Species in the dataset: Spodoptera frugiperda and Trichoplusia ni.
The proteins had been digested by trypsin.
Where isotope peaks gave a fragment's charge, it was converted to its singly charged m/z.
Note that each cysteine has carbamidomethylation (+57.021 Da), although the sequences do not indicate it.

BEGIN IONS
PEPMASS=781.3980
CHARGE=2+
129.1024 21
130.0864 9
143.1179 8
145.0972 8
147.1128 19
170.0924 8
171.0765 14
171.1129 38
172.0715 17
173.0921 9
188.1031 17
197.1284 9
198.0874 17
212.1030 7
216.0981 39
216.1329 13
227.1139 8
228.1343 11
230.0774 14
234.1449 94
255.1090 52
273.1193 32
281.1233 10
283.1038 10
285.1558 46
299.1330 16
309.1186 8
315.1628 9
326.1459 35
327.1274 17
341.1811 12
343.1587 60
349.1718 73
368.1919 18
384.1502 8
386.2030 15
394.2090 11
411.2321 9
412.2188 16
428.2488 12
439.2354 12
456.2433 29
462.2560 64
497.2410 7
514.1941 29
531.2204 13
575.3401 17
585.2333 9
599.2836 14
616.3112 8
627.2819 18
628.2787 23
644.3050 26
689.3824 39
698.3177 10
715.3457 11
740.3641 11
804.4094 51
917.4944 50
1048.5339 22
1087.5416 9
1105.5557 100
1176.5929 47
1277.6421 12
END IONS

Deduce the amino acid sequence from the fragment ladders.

Precursor record: m/z 781.3980 | charge 2+ | neutral mass 1560.781 Da.

y ions, from the C-terminus, starting at water plus a proton (19.018):
y1 147.1128: +128.0950 = K
y2 234.1449: +87.0321 = S
y3 349.1718: +115.0269 = D
y4 462.2560: +113.0842 = L/I
y5 575.3401: +113.0841 = L/I
y6 689.3824: +114.0423 = N
y7 804.4094: +115.0270 = D
y8 917.4944: +113.0850 = L/I
y9 1048.5339: +131.0395 = M
y10 1105.5557: +57.0218 = G
y11 1176.5929: +71.0372 = A
y12 1277.6421: +101.0492 = T
Spacing between the final y ion and MH+: 284.15 = a gap (could be F + H, or Q + R, in either order)

Reading from the N-terminal end, the b series starts at a proton (1.007):
b2 171.1129: +170.1056 = a gap (could be A + V, or G + L/I, in either order)
b3 285.1558: +114.0429 = N
b4 386.2030: +101.0472 = T

The steps fix {170.1056}NTAGMLDNLLDSK, where a mass stands for residues that they leave open. Mass does not tell L from I, so L stands for either.

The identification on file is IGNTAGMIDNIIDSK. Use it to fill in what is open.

IG weighs 170.106, for the gap of 170.1056.
The peptide's calculated mass is 1560.782 Da.

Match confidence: high, 99%
Labelled peaks:
y10: 1105.5557
y2: 234.1449
y3: 349.1718
y4: 462.2560
internal-IDN: 343.1587
internal-GNT-H2O: 255.1090
y7: 804.4094
y8: 917.4944
y11: 1176.5929
b3: 285.1558
y6: 689.3824
internal-NT: 216.0981
b2: 171.1129
internal-GNT: 273.1193
internal-IDNI: 456.2433
b7-NH3: 628.2787
y9: 1048.5339
y1-H2O: 129.1024
y1: 147.1128
b4-H2O: 368.1919
y5: 575.3401
internal-GN: 172.0715
internal-NT-H2O: 198.0874
internal-NT-CO: 188.1031
b4: 386.2030
internal-DN: 230.0774
y2-H2O: 216.1329
y12: 1277.6421
internal-NI: 228.1343
internal-TA: 173.0921
y1-NH3: 130.0864
y10-H2O: 1087.5416
a2: 143.1179
internal-TA-CO: 145.0972